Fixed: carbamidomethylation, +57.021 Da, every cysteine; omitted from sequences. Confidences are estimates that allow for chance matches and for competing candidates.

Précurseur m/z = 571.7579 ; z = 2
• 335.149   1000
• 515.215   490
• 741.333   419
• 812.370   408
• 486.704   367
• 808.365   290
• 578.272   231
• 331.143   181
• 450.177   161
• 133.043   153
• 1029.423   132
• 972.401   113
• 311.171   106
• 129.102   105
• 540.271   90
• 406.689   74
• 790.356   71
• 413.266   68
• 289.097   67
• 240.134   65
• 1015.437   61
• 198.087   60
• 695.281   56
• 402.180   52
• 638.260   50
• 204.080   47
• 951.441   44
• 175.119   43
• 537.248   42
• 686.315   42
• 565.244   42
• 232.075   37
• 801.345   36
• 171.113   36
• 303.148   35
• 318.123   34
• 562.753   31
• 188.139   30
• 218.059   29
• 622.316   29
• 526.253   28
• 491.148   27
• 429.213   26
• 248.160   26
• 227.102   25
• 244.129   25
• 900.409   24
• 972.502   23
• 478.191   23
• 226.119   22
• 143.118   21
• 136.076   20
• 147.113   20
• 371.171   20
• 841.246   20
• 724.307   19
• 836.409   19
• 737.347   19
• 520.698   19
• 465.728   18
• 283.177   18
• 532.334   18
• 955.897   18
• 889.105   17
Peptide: LGCAYKDCR
Match probability: 99%
Monoisotopic mass: 1141.5008 Da; Matched intensity: 79%; Bonds covered: 8 of 8; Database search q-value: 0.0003; Order not fixed by the main ion series: none
Fragment ions: 133.043 [imm C(cam)] | 136.076 [imm Y] | 143.118 [a2] | 171.113 [b2] | 175.119 [y1] | 204.080 [CA-CO internal] | 218.059 [GC internal] | 232.075 [CA internal] | 289.097 [GCA internal] | 303.148 [a3] | 318.123 [y2-NH3] | 331.143 [b3] | 335.149 [y2] | 371.171 [y5^2] | 402.180 [b4] | 406.689 [y6^2] | 450.177 [y3] | 478.191 [y7-NH3^2] | 486.704 [y7^2] | 515.215 [y8^2] | 537.248 [a5] | 562.753 [precursor-H2O^2] | 565.244 [b5] | 578.272 [y4] | 724.307 [y5-NH3] | 741.333 [y5] | 790.356 [b7-H2O] | 808.365 [b7] | 812.370 [y6] | 972.401 [y7] | 1029.423 [y8]
Apparently also in the isolation window: KDVDGAYM(ox)TK, 2+, precursor 572.27. Ions: 147.113 [y1] | 244.129 [b2] | 248.160 [y2] | 686.315 [y6] | 801.345 [y7] | 900.409 [y8] | 1015.437 [y9]

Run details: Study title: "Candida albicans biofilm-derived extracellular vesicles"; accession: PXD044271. Taxon: Candida albicans. The digest was prepared with trypsin. Data acquired on Q Exactive HF.